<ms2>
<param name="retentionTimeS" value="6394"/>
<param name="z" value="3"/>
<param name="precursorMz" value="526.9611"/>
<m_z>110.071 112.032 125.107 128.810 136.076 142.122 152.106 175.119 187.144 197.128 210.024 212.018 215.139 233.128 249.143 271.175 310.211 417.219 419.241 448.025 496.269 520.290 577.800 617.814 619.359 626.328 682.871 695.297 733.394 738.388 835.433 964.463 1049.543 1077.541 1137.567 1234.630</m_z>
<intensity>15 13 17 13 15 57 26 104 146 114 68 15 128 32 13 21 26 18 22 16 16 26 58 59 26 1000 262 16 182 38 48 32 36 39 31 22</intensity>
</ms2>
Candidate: LTIPYRSEVTMLR
Probability correct: 99%
Modifications: none
Elemental formula: C70H119N19O20S
Monoisotopic mass: 1577.8599 Da
Error: +1.0 ppm
Explained intensity: 83%
Cleavages seen: 10 of 12
Neutral mass: 1577.861 Da
Residues the ladder does not order: S7-E8, M11-L12
Explained peaks:
- y1+, 175.12
- y3+, 419.24
- y4+, 520.29
- y5+, 619.36
- y7+, 835.43
- y8++, 496.27
- y9++, 577.80
- y10++, 626.33
- y11++, 682.87
- y12++, 733.39
- b2+, 215.14
- y2-NH3+, 271.18
- y9-NH3+, 1137.57
- y10-NH3+, 1234.63
- y10-NH3++, 617.81
- b2-H2O+, 197.13
- b3-H2O+, 310.21
- a2+, 187.14
- imm Y, 136.08

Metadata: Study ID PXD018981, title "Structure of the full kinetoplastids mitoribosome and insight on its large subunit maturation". The study covers Leishmania tarentolae and Trypanosoma cruzi cruzi. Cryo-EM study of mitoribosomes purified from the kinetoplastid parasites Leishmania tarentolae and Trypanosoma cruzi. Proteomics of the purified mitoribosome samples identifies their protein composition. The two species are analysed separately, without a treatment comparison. Proteins were cut into peptides with trypsin. The measurements were made on Q Exactive.